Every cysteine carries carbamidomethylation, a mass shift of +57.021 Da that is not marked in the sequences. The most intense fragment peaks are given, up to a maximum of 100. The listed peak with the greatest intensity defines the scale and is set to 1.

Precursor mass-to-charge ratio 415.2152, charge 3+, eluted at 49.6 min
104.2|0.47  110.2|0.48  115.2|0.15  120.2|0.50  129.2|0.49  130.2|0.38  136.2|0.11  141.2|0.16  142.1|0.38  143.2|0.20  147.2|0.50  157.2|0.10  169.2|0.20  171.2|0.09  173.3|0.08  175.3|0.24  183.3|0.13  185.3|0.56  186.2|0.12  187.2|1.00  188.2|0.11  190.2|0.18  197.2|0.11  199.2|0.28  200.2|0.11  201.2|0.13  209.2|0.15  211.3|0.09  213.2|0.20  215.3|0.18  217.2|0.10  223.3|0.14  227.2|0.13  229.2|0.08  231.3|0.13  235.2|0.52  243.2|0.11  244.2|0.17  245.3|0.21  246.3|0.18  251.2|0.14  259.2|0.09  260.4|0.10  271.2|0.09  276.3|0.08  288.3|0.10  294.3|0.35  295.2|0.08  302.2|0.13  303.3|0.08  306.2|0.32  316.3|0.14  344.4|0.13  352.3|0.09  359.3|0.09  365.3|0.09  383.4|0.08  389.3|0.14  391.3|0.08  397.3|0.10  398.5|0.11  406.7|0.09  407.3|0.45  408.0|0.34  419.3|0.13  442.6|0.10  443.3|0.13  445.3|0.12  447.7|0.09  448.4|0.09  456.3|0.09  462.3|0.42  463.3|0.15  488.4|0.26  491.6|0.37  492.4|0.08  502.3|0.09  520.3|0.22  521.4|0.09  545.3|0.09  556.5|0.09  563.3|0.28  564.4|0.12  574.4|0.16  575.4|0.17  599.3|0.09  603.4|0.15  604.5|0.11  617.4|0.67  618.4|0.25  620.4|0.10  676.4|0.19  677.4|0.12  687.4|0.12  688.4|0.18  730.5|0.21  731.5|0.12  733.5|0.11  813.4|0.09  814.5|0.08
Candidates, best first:
1. MMPAHITPAFK, probability 99%
Mods: none
Formula: C57H90N14O13S2
Monoisotopic mass: 1242.6253 Da
Precursor error: -1.2 ppm
Explained intensity: 29%
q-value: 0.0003
Measured neutral mass: 1242.624 Da
Assignments: 235.2 -> a2, 120.2 -> immonium F, 147.2 -> y1, 129.2 -> y1-H2O, 110.2 -> immonium H, 104.2 -> immonium M, 407.3 -> y7++, 462.3 -> y4, 491.6 -> y9++, 294.3 -> y2, 563.3 -> y5, 676.4 -> y6, 463.3 -> y4 isotope, 564.4 -> y5 isotope, 365.3 -> y3, 813.4 -> y7

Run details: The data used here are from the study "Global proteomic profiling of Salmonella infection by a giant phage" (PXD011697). Sample: Salmonella phage SPN3US. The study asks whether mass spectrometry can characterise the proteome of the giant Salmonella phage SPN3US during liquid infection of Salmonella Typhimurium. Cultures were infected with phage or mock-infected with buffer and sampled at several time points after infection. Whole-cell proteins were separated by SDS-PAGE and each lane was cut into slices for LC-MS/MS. Sample conditions: material: cells; medium: M9CA medium with glucose. Cleavage enzyme: trypsin. Acquired on Orbitrap Fusion Lumos. Fragment tolerance: 0.5 m/z.